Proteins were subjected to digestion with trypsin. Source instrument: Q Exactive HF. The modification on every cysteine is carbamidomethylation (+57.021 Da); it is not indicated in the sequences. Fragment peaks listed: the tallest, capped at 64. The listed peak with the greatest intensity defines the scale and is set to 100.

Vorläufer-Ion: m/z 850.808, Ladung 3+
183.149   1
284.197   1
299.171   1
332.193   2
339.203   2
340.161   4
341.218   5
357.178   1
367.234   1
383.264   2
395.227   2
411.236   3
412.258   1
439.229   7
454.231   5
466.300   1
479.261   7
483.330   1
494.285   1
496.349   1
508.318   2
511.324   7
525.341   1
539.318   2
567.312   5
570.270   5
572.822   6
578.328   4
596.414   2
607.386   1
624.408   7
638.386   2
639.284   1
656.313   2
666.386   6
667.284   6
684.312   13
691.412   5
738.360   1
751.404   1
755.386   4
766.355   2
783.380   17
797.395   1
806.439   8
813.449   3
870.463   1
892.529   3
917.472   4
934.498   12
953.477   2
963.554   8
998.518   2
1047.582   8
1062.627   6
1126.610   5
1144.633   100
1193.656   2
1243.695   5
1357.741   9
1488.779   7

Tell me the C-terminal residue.
The residue is lysine (K).

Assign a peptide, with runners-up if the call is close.
LVQIGIPGGGAVMNVPLQDLVFGQK
Estimated probability: 99%

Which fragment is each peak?
332.19 [y3]; 479.26 [y4]; 578.33 [y5]; 691.41 [y6]; 806.44 [y7]; 934.50 [y8]; 1047.58 [y9]; 1144.63 [y10]; 572.82 [y10 2+]; 1243.70 [y11]; 1357.74 [y12]; 1488.78 [y13]; 341.22 [b3]; 511.32 [b5]; 624.41 [b6]; 892.53 [b10]; 963.55 [b11]; 1062.63 [b12]; 1193.66 [b13]; 917.47 [y8-NH3]; 1126.61 [y10-H2O]; 607.39 [b6-NH3]; 483.33 [a5]; 596.41 [a6]; 284.20 [int(IGI)]; 299.17 [int(QIG)]; 339.20 [int(PLQ)]; 340.16 [int(PGGGA)]; 357.18 [int(LQD)]; 439.23 [int(PGGGAV)]; 454.23 [int(PLQD)]; 567.31 [int(PLQDL)]

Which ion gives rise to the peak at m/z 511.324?
Peak at m/z 511.324, assigned b5: the first 5 residues (LVQIG), charge 1+.

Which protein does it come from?
Enoyl reductase (ER) domain-containing protein (PPAR00522_LOCUS15430, A0A7S0VAU5, Polytomella parva), residues 339 to 363.

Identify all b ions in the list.
b3, b5, b6, b10, b11, b12 and b13.

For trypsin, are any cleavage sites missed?
No missed sites.